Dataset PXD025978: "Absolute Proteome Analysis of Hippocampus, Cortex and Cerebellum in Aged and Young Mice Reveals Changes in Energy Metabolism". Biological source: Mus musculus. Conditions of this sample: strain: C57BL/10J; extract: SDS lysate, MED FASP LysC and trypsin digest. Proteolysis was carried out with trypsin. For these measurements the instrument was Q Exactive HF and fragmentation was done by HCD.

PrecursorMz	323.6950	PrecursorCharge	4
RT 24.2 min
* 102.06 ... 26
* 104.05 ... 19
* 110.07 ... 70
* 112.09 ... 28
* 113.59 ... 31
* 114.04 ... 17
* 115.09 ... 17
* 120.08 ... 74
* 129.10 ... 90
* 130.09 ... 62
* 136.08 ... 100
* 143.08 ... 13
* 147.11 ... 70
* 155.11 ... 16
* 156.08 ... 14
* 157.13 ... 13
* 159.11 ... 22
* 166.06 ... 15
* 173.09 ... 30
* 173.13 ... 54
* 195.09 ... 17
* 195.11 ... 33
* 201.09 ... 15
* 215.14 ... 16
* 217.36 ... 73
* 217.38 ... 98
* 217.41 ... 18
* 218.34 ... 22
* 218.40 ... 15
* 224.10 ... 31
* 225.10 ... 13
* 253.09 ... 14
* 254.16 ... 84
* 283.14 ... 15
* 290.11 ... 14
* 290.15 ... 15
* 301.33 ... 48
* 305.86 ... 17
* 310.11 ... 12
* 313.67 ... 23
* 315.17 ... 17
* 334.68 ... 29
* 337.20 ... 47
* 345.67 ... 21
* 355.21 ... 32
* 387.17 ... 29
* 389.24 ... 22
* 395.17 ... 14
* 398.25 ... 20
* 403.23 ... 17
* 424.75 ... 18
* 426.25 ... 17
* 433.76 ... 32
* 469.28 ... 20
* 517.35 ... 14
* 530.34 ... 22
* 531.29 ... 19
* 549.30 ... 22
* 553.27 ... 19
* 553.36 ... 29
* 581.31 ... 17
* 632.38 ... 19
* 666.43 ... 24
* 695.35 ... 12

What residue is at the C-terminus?
K (lysine).

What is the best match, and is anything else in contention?
RPTAAELLRHK (confident, 99%)

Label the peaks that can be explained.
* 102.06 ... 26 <immonium E>
* 104.05 ... 19 <?>
* 110.07 ... 70 <immonium H>
* 112.09 ... 28 <immonium R-NH3>
* 113.59 ... 31 <?>
* 114.04 ... 17 <?>
* 115.09 ... 17 <?>
* 120.08 ... 74 <?>
* 129.10 ... 90 <y1-H2O>
* 130.09 ... 62 <y1-NH3>
* 136.08 ... 100 <?>
* 143.08 ... 13 <?>
* 147.11 ... 70 <y1>
* 155.11 ... 16 <?>
* 156.08 ... 14 <?>
* 157.13 ... 13 <?>
* 159.11 ... 22 <?>
* 166.06 ... 15 <?>
* 173.09 ... 30 <?>
* 173.13 ... 54 <?>
* 195.09 ... 17 <?>
* 195.11 ... 33 <?>
* 201.09 ... 15 <?>
* 215.14 ... 16 <?>
* 217.36 ... 73 <?>
* 217.38 ... 98 <?>
* 217.41 ... 18 <?>
* 218.34 ... 22 <?>
* 218.40 ... 15 <?>
* 224.10 ... 31 <?>
* 225.10 ... 13 <?>
* 253.09 ... 14 <?>
* 254.16 ... 84 <b2>
* 283.14 ... 15 <?>
* 290.11 ... 14 <?>
* 290.15 ... 15 <?>
* 301.33 ... 48 <?>
* 305.86 ... 17 <?>
* 310.11 ... 12 <?>
* 313.67 ... 23 <b6^2>
* 315.17 ... 17 <?>
* 334.68 ... 29 <?>
* 337.20 ... 47 <b3-H2O>
* 345.67 ... 21 <?>
* 355.21 ... 32 <b3>
* 387.17 ... 29 <?>
* 389.24 ... 22 <y6-H2O^2>
* 395.17 ... 14 <?>
* 398.25 ... 20 <y6^2>
* 403.23 ... 17 <?>
* 424.75 ... 18 <y7-H2O^2>
* 426.25 ... 17 <b4>
* 433.76 ... 32 <y7^2>
* 469.28 ... 20 <y8^2>
* 517.35 ... 14 <?>
* 530.34 ... 22 <?>
* 531.29 ... 19 <?>
* 549.30 ... 22 <?>
* 553.27 ... 19 <?>
* 553.36 ... 29 <y4>
* 581.31 ... 17 <?>
* 632.38 ... 19 <?>
* 666.43 ... 24 <y5>
* 695.35 ... 12 <?>

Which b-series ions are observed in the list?
b2, b3, b4 and b6.

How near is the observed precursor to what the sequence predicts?
Error in ppm: -0.9 (calculated m/z 323.6953).